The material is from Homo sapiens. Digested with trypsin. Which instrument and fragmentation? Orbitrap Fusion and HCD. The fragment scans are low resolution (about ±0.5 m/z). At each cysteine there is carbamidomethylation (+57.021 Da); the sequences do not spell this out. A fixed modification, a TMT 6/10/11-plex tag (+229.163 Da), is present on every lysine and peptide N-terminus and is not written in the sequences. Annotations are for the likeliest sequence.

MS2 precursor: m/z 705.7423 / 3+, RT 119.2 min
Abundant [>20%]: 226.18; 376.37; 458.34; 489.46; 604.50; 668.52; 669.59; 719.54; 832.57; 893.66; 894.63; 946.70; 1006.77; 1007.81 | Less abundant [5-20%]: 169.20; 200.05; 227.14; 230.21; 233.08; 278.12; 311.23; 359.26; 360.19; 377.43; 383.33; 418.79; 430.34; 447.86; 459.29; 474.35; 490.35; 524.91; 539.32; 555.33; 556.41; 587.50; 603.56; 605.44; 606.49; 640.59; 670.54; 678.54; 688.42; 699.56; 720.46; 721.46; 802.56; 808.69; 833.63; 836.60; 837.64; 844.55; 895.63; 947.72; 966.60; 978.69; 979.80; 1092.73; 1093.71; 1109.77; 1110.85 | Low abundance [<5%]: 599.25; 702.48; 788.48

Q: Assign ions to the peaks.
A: {"376.37": "y1 +K", "489.46": "y2 +L", "604.50": "y3 +D", "719.54": "y4 +D", "832.57": "y5 +L", "946.70": "y6 +N", "1109.77": "y7 +Y", "640.59": "y9++ +GI", "359.26": "b1 +E", "458.34": "b2 +V", "668.52": "b4 +PL", "383.33": "b5++ +P", "836.60": "b6 +A", "893.66": "b7 +G", "1006.77": "b8 +I", "587.50": "y3-NH3", "702.48": "y4-NH3", "430.34": "a2", "377.43": "y1 isotope", "459.29": "b2 isotope", "490.35": "y2 isotope", "605.44": "y3 isotope", "669.59": "b4 isotope", "720.46": "y4 isotope", "894.63": "b7 isotope", "947.72": "y6 isotope", "1007.81": "b8 isotope", "1110.85": "y7 isotope"}

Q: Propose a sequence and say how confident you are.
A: EVPLPAGIYNLDDLK
P(correct): 99%